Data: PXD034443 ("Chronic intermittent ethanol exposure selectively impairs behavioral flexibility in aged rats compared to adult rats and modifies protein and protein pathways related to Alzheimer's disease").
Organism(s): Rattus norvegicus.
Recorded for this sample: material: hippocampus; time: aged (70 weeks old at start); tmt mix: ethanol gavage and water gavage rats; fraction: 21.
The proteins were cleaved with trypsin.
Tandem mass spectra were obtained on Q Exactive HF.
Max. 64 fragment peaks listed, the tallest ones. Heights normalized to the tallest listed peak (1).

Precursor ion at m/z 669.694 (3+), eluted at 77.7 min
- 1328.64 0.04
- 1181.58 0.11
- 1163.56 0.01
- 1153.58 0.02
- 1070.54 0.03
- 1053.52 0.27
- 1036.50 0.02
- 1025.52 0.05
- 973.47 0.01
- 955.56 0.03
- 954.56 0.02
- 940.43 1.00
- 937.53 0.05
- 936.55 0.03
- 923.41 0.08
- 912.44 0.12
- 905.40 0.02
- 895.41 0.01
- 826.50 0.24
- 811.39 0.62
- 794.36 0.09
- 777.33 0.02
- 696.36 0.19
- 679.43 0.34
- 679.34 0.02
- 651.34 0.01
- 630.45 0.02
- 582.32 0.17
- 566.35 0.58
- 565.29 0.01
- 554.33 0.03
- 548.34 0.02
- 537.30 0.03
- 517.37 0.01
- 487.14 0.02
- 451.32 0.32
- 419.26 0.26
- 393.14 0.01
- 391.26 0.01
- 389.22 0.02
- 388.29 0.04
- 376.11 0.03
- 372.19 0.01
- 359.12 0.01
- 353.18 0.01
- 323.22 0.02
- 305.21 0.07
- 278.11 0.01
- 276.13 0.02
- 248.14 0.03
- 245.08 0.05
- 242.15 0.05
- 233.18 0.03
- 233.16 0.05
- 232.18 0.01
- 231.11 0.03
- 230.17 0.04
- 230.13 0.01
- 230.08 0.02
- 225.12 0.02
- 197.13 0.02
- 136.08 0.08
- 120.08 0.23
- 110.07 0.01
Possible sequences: {"[TMTpro]-NYNDELQFLDK[TMTpro]": 0.99}
PTMs: a TMTpro tag on the N-terminus and a TMTpro tag on K11
Formula: C78[13C]14H141N17[15N]4O28
Theoretical neutral mass: 2006.0606 Da
Matched intensity: 91%
Bond coverage: 10 of 10
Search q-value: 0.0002
Protein match: RNA-splicing ligase RtcB homolog (Rtcb, Q6AYT3)
Protein positions: 4-14
Protein's organism: Rattus norvegicus
Stretches of unproven order: none
Assignments:
- 1328.64 0.04 b8
- 1181.58 0.11 b7
- 1163.56 0.01 b7-H2O
- 1153.58 0.02 a7
- 1070.54 0.03 n/a
- 1053.52 0.27 b6
- 1036.50 0.02 b6-NH3
- 1025.52 0.05 a6
- 973.47 0.01 n/a
- 955.56 0.03 n/a
- 954.56 0.02 y5
- 940.43 1.00 b5
- 937.53 0.05 y5-NH3
- 936.55 0.03 y5-H2O
- 923.41 0.08 b5-NH3
- 912.44 0.12 a5
- 905.40 0.02 n/a
- 895.41 0.01 n/a
- 826.50 0.24 y4
- 811.39 0.62 b4
- 794.36 0.09 b4-NH3
- 777.33 0.02 n/a
- 696.36 0.19 b3
- 679.43 0.34 y3
- 679.34 0.02 b3-NH3
- 651.34 0.01 n/a
- 630.45 0.02 n/a
- 582.32 0.17 b2
- 566.35 0.58 y2
- 565.29 0.01 b2-NH3
- 554.33 0.03 a2
- 548.34 0.02 y2-H2O
- 537.30 0.03 n/a
- 517.37 0.01 n/a
- 487.14 0.02 n/a
- 451.32 0.32 y1
- 419.26 0.26 b1
- 393.14 0.01 internal YND
- 391.26 0.01 a1
- 389.22 0.02 internal LQF
- 388.29 0.04 n/a
- 376.11 0.03 n/a
- 372.19 0.01 n/a
- 359.12 0.01 internal NDE
- 353.18 0.01 n/a
- 323.22 0.02 n/a
- 305.21 0.07 cleaved tag
- 278.11 0.01 internal YN
- 276.13 0.02 internal QF
- 248.14 0.03 internal QF-CO
- 245.08 0.05 internal DE
- 242.15 0.05 internal LQ
- 233.18 0.03 n/a
- 233.16 0.05 n/a
- 232.18 0.01 n/a
- 231.11 0.03 n/a
- 230.17 0.04 n/a
- 230.13 0.01 n/a
- 230.08 0.02 internal ND
- 225.12 0.02 n/a
- 197.13 0.02 n/a
- 136.08 0.08 Y immonium
- 120.08 0.23 F immonium
- 110.07 0.01 n/a